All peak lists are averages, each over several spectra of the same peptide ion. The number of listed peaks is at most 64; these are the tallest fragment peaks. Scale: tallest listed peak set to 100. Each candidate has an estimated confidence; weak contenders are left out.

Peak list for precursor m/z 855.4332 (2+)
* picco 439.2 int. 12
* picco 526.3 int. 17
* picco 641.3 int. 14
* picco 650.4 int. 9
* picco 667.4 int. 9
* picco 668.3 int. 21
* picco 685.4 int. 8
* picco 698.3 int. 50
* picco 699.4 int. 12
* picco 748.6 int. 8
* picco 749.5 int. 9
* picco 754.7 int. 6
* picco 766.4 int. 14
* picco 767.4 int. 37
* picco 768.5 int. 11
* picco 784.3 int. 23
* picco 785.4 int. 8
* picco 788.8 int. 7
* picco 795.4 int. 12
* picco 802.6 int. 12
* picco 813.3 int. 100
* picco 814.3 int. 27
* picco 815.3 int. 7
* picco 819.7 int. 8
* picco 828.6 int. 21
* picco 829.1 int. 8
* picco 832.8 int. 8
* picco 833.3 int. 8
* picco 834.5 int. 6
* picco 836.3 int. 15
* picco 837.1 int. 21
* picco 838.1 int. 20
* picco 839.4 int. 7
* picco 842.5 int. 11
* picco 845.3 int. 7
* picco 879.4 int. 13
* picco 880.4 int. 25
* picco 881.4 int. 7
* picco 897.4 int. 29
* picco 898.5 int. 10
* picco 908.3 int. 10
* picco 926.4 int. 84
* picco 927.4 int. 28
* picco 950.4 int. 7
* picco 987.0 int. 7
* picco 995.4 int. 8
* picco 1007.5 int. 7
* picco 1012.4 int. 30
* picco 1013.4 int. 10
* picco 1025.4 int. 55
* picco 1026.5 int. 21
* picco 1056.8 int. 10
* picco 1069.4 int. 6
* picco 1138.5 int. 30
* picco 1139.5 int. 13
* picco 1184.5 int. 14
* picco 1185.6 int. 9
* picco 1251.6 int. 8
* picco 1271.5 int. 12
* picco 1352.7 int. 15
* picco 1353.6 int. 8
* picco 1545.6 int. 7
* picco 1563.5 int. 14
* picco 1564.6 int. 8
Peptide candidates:
  GNSVTLLVLDGDSYEK - 0.99
Mods: none
Formula: C74H120N18O28
Calculated mass: 1708.8519 Da
Order not fixed by the main ion series: G1-V4, Y14-E15
Fragment matches: 439.2: y3; 526.3: y4; 641.3: y5; 667.4: b7-H2O; 668.3: b7-NH3; 685.4: b7; 698.3: y6; 699.4: y6 isotope; 766.4: b8-H2O; 767.4: b8-NH3; 768.5: b8-NH3 isotope; 784.3: b8; 785.4: b8 isotope; 813.3: y7; 814.3: y7 isotope; 879.4: b9-H2O; 880.4: b9-NH3; 881.4: b9-NH3 isotope; 897.4: b9; 898.5: b9 isotope; 908.3: y8-H2O; 926.4: y8; 927.4: y8 isotope; 995.4: b10-NH3; 1007.5: y9-H2O; 1012.4: b10; 1013.4: b10 isotope; 1025.4: y9; 1026.5: y9 isotope; 1069.4: b11; 1138.5: y10; 1139.5: y10 isotope; 1184.5: b12; 1185.6: b12 isotope; 1251.6: y11; 1271.5: b13; 1352.7: y12; 1353.6: y12 isotope; 1545.6: b15-H2O; 1563.5: b15; 1564.6: b15 isotope

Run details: Sample organism: Rattus norvegicus. Ion dissociation was performed by CID. Fragment masses are of low resolution, good to about 0.5 m/z.